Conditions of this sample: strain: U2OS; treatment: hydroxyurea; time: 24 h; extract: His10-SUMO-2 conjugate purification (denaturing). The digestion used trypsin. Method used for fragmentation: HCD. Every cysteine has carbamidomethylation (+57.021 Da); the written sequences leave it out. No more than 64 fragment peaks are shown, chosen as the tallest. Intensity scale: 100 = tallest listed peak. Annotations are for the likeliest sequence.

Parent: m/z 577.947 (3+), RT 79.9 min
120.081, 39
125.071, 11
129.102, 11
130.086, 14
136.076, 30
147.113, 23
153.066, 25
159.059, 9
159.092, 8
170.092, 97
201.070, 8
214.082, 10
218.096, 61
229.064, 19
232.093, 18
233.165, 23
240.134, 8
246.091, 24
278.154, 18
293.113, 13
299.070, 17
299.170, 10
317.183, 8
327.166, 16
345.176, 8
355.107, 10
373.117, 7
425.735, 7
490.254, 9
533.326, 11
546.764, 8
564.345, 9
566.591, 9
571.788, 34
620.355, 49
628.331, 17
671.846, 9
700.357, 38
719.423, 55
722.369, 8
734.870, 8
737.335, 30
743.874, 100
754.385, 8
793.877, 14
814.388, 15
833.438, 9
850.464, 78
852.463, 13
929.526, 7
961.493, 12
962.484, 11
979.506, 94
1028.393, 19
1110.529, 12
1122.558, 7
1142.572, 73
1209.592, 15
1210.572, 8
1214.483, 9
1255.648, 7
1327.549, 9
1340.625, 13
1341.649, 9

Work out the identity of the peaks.
147.113 (y_1 +K), 278.154 (y_2 +M), 533.326 (y_4 +RV), 620.355 (y_5 +S), 719.423 (y_6 +V), 850.464 (y_7 +M), 425.735 (y_7²⁺), 979.506 (y_8 +E), 490.254 (y_8²⁺), 1142.572 (y_9 +Y), 571.788 (y_9²⁺), 1255.648 (y_10 +L), 628.331 (y_10²⁺), 671.846 (y_11²⁺ +S), 700.357 (y_12²⁺ +G), 743.874 (y_13²⁺ +S), 246.091 (b_2 +NM), 129.102 (y_1-H2O), 130.086 (y_1-NH3), 833.438 (y_7-NH3), 961.493 (y_8-H2O), 962.484 (y_8-NH3), 734.870 (y_13-H2O²⁺), 229.064 (b_2-NH3), 373.117 (b_4-NH3), 218.096 (a_2), 214.082 (SGS-H2O internal), 232.093 (SGS internal), 293.113 (YE internal), 345.176 (SGSL internal), 136.076 (immonium Y)

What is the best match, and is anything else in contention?
NMSGSLYEMVSRVMK, 99%

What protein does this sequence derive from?
FACT complex subunit SSRP1 (SSRP1, Q08945), residues 305 to 319.

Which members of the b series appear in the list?
b2.

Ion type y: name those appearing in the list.
y1, y2, y4, y5, y6, y7, y8, y9, y10, y11, y12 and y13.

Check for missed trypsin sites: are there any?
1: after R12.